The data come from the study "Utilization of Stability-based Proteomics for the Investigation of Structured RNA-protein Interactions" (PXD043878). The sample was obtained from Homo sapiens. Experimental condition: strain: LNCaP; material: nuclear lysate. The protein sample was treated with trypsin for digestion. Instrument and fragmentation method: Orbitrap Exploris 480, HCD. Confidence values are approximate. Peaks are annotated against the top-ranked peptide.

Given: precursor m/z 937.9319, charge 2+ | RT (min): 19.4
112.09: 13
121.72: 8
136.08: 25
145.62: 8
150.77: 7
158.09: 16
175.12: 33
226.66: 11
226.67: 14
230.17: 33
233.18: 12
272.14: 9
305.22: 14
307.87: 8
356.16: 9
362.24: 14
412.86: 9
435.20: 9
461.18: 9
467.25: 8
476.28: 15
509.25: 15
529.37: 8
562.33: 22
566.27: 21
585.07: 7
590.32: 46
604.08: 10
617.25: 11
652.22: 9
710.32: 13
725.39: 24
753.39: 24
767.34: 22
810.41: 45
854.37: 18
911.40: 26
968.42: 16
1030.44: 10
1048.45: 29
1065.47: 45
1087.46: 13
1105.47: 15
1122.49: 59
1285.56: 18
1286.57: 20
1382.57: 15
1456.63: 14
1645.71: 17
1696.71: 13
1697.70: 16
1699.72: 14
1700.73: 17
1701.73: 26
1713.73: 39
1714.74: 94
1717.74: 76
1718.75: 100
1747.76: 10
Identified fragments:
112.09 → immonium R-NH3
136.08 → immonium Y
158.09 → y1-NH3
175.12 → y1
272.14 → y3-NH3
305.22 → intact tag
356.16 → int(PGGSG)
362.24 → b1
435.20 → y4-NH3
476.28 → b3
509.25 → y5
562.33 → a4
566.27 → y6
590.32 → b4
710.32 → y8
725.39 → a5
753.39 → b5
767.34 → y9
810.41 → b6
854.37 → y10
911.40 → y11
968.42 → y12
1048.45 → y13-NH3
1065.47 → y13
1105.47 → y14-NH3
1122.49 → y14
1285.56 → y15
1286.57 → y15 isotope
1382.57 → y16-NH3
1456.63 → y17
Best candidate: (tmtpro)-GGGNYGPGGSGGSGGYGGR
ID confidence: very high
Modifications: a TMTpro tag on the N-terminus
Chemical formula: C71[13C]7H116N24[15N]2O28
Precursor error: -7.2 ppm
Matched intensity: 52%
Bonds covered: 14 of 18
From protein: Heterogeneous nuclear ribonucleoproteins A2/B1 (HNRNPA2B1, P22626)
Species: Homo sapiens
Observed mass: 1873.849 Da
Peptide ends: one end was not made by the enzyme
Residues whose order the peaks leave open: G12-S13, G15-G18